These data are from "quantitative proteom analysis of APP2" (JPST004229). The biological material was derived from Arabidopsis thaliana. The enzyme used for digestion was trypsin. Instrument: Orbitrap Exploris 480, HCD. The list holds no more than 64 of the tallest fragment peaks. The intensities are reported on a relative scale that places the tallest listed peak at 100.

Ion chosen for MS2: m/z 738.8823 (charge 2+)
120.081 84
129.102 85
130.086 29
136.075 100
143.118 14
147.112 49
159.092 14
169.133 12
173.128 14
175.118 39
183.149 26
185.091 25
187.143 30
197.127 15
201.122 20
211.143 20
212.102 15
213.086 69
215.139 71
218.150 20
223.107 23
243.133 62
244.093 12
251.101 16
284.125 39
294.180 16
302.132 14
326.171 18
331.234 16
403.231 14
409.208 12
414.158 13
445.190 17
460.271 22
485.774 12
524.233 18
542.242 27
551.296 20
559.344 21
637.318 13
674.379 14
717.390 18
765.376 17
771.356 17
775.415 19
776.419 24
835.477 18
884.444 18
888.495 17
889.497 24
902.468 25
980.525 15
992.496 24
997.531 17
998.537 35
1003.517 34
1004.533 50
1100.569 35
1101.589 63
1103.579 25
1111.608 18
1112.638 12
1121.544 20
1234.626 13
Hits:
1) LEIENIQIDDFK - firm
Formula: C66H105N15O23 | Matched intensity: 30% | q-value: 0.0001 | Stretches of unproven order: L1-E2, N5-I6
Fragment matches: 147.112 = y1 | 294.180 = y2 | 409.208 = y3 | 524.233 = y4 | 637.318 = y5 | 765.376 = y6 | 992.496 = y8 | 1121.544 = y9 | 1234.626 = y10 | 243.133 = b2 | 129.102 = y1-H2O | 130.086 = y1-NH3 | 215.139 = a2 | 120.081 = F immonium
Apparently also in the isolation window: KKFETLSYLPDLTDVELAK [z=3] - 218.150 = y2 | 331.234 = y3 | 460.271 = y4 | 559.344 = y5 | 775.415 = y7 | 888.495 = y8 | 997.531 = b8